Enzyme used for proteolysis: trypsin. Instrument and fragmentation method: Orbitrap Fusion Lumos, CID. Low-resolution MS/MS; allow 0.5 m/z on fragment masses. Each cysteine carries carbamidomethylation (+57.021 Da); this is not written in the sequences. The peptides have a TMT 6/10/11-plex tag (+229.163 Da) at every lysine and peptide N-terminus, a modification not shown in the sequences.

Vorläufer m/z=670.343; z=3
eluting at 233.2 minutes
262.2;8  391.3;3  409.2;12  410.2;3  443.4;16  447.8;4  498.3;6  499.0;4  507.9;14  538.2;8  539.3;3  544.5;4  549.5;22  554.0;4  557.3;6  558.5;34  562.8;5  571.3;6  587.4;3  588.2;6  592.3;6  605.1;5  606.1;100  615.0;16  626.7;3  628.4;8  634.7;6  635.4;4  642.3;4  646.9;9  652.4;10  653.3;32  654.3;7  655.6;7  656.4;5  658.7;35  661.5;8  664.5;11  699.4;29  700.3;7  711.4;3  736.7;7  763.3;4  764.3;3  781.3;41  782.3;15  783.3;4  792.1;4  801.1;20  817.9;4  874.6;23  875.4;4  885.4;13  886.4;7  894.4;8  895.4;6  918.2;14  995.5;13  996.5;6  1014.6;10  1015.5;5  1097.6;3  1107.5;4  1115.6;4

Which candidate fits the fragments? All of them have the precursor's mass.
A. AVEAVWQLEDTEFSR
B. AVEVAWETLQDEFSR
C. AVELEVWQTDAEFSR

Result: B, AVEVAWETLQDEFSR. Per candidate, the matched b and y ions number 9 for A, 17 for B and 4 for C.

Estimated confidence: 99%
Peak annotations: 262.2 -> y2 | 409.2 -> y3 | 538.2 -> y4 | 653.3 -> y5 | 781.3 -> y6 | 894.4 -> y7 | 447.8 -> y7^2 | 995.5 -> y8 | 498.3 -> y8^2 | 562.8 -> y9^2 | 628.4 -> b4 | 699.4 -> b5 | 885.4 -> b6 | 443.4 -> b6^2 | 1014.6 -> b7 | 507.9 -> b7^2 | 1115.6 -> b8 | 558.5 -> b8^2 | 615.0 -> b9^2 | 801.1 -> b12^2 | 874.6 -> b13^2 | 918.2 -> b14^2 | 763.3 -> y6-18 | 1107.5 -> y9-17 | 646.9 -> y10-18^2 | 1097.6 -> b8-18 | 549.5 -> b8-18^2 | 606.1 -> b9-18^2 | 664.5 -> precursor-18^3 | 410.2 -> y3 iso1 | 539.3 -> y4 iso1 | 654.3 -> y5 iso1 | 700.3 -> b5 iso1 | 782.3 -> y6 iso1 | 886.4 -> b6 iso1 | 1015.5 -> b7 iso1